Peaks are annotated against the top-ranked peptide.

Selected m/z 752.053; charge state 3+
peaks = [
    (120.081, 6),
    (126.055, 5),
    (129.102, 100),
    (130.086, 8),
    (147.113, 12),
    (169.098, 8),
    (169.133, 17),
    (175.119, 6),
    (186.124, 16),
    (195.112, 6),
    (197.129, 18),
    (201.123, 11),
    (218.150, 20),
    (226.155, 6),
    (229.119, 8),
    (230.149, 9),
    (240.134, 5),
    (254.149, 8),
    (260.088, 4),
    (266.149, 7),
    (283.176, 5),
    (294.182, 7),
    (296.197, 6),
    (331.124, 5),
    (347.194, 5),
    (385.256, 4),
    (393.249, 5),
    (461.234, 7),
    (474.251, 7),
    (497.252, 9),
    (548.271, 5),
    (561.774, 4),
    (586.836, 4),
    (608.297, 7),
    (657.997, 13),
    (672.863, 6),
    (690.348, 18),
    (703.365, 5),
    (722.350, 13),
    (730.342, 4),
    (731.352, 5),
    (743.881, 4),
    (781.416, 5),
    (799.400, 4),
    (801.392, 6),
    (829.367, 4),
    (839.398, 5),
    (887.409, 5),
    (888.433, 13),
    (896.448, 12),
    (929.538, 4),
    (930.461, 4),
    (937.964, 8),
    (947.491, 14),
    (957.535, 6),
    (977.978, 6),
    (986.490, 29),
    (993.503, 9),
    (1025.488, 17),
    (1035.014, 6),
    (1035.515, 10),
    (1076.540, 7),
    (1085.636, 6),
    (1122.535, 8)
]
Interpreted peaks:
y1: 147.113
y2: 218.150
y3: 347.194
y4: 461.234
y5: 608.297
y6: 722.350
y8: 947.491
y8++: 474.251
y9: 1076.540
y15++: 888.433
y16++: 937.964
y17++: 986.490
y17+++: 657.997
y18++: 1035.014
y18+++: 690.348
b2: 186.124
b3: 283.176
y1-H2O: 129.102
y1-NH3: 130.086
y2-NH3: 201.123
y8-NH3: 930.461
y17-NH3++: 977.978
b2-NH3: 169.098
b3-NH3: 266.149
internal PPV: 294.182
internal PVV: 296.197
internal PPVV: 393.249
imm. F: 120.081
y18++ isotope: 1035.515
Likeliest peptide: GKPPVVVDRDDEPKNFNEAK (prob. 99%)
PTMs: none | Elemental formula: C98H156N28O33 | Calculated mass: 2253.1390 Da | Share of listed intensity explained: 61% | Bonds covered: 12 of 19 | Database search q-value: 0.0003 | Measured neutral mass: 2253.137 Da

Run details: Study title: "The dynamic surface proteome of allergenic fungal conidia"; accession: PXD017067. The study profiles surface-exposed and secreted proteins of allergenic fungal conidia by trypsin shaving, comparing the Aspergillus fumigatus surface proteome across growth temperatures and germination stages, and extends the comparison to Alternaria alternata, Penicillium rubens and Cladosporium herbarum. Experimental condition: organism: Alternaria alternata; material: resting conidia. The enzyme used for digestion was trypsin. Spectrometer: Q Exactive.